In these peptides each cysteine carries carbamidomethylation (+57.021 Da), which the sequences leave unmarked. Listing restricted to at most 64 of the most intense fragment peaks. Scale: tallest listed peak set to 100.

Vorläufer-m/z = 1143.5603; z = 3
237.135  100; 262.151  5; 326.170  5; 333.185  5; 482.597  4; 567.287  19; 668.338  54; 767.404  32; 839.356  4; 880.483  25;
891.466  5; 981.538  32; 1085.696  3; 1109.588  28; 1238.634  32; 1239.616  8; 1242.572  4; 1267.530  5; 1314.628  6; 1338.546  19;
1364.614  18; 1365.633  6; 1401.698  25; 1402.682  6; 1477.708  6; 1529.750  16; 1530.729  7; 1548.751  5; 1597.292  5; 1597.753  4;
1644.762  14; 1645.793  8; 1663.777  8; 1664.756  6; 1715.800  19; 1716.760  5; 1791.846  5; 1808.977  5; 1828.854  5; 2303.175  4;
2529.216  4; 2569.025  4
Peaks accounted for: b2 at 237.135, y2 at 262.151, int(PID) at 326.170, y3 at 333.185, y5 at 567.287, y6 at 668.338, y7 at 767.404, y8 at 880.483, y9 at 981.538, y10 at 1109.588, y11 at 1238.634, y12 at 1401.698, y13 at 1529.750, b27^2 at 1548.751, y14 at 1644.762, y15 at 1715.800
Top hit: VHPIDVTHLDDTQELADQYEQTLVTSFASR - 90%
Mods: none | Monoisotopic mass: 3427.6532 Da | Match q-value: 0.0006 | From protein: 6-phosphogluconolactonase (BJF96_g4411, A0A2J8CYH1) | Order not fixed by the main ion series: V1-H2, P3-L15, S26-F27, S29-R30

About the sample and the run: The sample material stems from Verticillium dahliae JR2. Sample details: strain: JR2; material: mycelium; medium: potato dextrose medium; time: 72 h growth; extract: GFP-Trap affinity pull-down. Proteolysis was carried out with trypsin. The peptides were measured on Q Exactive HF. The peak lists were processed by MaxQuant, which moves fragments of known charge to their 1+ m/z.